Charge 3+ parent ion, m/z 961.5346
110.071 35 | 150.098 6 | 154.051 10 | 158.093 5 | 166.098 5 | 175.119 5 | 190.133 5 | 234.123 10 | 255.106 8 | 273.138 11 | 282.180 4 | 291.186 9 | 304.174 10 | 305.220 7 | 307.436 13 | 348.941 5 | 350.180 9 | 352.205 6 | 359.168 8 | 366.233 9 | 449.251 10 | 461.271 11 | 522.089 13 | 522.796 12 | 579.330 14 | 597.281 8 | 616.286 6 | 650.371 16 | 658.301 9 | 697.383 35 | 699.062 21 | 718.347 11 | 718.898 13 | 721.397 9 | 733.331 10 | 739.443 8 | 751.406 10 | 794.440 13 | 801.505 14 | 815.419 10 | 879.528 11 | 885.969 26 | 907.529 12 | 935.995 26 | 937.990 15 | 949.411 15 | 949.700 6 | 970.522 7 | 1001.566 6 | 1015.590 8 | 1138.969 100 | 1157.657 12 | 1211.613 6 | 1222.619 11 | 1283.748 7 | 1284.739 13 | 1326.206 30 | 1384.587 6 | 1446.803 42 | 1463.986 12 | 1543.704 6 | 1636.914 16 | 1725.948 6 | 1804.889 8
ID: (tmtpro)-SGFTPLHIAAHYGNVNVATLLLNR
How sure: probable
Modifications: a TMTpro tag on the N-terminus | Formula: C125[13C]7H209N35[15N]2O35 | Precursor mass error: -2.3 ppm | Backbone bonds with an ion: 10 of 23 | Protein: Ankyrin-2 (ANK2, Q01484) | Protein's organism: Homo sapiens | Peptide ends: one end was not made by the enzyme | Residues whose order the peaks leave open: S1-T4, G13-N14, V15-N23
Ion assignments: y1 = 175.119, y12 = 1283.748, y13 = 1446.803, y16 = 1725.948, b4 = 697.383, b5 = 794.440, b6 = 907.529, b7(2+) = 522.796, b8 = 1157.657, b8(2+) = 579.330, b10(2+) = 650.371, b11(2+) = 718.898, b14(2+) = 885.969, y1-NH3 = 158.093, y15-H2O = 1636.914, a6 = 879.528, internal TPLH = 449.251, H immonium = 110.071

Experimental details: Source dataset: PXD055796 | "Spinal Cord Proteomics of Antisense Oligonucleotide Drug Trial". Source species: Homo sapiens. The sample: run type: fraction series; material: spinal cord tissue; extract: high-pH reversed-phase peptide fraction; fraction: 49. Enzymatic digestion was performed using trypsin. Fragment spectra were generated by HCD and measured on Orbitrap Astral.